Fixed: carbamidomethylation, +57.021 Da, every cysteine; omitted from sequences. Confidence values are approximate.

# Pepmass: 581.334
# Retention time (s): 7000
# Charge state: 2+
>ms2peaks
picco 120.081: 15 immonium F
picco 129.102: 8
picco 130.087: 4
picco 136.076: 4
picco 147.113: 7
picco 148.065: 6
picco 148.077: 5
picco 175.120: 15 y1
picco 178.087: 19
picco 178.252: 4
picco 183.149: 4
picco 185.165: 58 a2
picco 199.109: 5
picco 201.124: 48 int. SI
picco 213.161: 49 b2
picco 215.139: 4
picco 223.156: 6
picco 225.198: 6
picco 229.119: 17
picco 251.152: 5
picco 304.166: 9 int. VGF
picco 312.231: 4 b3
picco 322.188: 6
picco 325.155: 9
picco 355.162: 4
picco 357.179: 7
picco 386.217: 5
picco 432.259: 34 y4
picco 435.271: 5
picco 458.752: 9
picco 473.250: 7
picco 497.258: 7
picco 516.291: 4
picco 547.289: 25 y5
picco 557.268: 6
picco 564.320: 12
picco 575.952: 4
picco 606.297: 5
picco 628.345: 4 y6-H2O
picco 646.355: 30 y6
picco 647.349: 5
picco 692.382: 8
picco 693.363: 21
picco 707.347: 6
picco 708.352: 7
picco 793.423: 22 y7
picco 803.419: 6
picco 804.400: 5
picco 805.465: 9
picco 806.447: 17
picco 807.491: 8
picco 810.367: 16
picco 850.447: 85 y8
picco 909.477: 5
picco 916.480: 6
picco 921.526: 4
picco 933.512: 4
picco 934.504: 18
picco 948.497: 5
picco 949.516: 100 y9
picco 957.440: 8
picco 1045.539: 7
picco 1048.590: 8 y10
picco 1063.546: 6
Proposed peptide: LVVGFVDGSIR 99%
Monoisotopic mass: 1160.6554 Da
Intensity explained: 58%
Bond coverage: 8 of 10
From protein: WD repeat-containing protein 55 (3E324, G5EEZ4)
Protein's organism: Caenorhabditis elegans
Residues whose order the peaks leave open: G8-I10

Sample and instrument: Sample: Caenorhabditis elegans. Sample conditions: material: whole body; genotype: wild type; treatment: Pseudomonas lurida MYb11; time: 12 h post L4 (young adult); medium: peptone-free medium plates. Digestion protease: trypsin. Instrument and fragmentation method: Orbitrap Fusion Lumos, HCD.